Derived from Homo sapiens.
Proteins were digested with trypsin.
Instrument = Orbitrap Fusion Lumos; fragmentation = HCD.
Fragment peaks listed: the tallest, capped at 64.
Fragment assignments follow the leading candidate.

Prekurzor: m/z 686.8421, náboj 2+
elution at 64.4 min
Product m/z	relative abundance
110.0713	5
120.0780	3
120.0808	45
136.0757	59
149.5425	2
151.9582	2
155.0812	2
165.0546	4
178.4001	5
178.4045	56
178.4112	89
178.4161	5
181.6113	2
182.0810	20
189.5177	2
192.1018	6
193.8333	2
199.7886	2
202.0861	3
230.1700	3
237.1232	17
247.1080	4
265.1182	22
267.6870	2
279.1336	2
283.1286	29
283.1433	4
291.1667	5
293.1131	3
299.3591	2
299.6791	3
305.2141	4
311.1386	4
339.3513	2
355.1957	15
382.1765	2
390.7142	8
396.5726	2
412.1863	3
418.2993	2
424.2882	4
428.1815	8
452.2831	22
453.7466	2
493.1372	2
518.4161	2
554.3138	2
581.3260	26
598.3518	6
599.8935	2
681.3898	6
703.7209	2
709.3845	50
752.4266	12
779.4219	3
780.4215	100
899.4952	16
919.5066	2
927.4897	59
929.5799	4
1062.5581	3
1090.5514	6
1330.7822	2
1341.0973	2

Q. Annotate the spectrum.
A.
120.0808: immonium F
136.0757: immonium Y
182.0810: y1
265.1182: y2-H2O
283.1286: y2
283.1433: int. FY-CO
305.2141: cleaved tag
311.1386: int. FY
382.1765: int. AFY
412.1863: int. FYT
424.2882: a1
428.1815: y3-H2O
452.2831: b1
581.3260: b2
681.3898: a3
709.3845: b3
752.4266: a4
780.4215: b4
899.4952: a5
927.4897: b5
1062.5581: a6
1090.5514: b6

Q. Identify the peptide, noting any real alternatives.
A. [+304.2071]-FEQAFYTY
Estimated probability: 0.99

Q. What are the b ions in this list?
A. b1, b2, b3, b4, b5 and b6.

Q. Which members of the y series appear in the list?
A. y1 and y2.

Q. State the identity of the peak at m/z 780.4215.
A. m/z 780.4215 is labelled b4, which refers to the first 4 residues (FEQA), charge 1+.

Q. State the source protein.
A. BOS complex subunit NOMO1 (NOMO1, Q15155), residues 644 to 651; it is shared, with other genes numbering 2.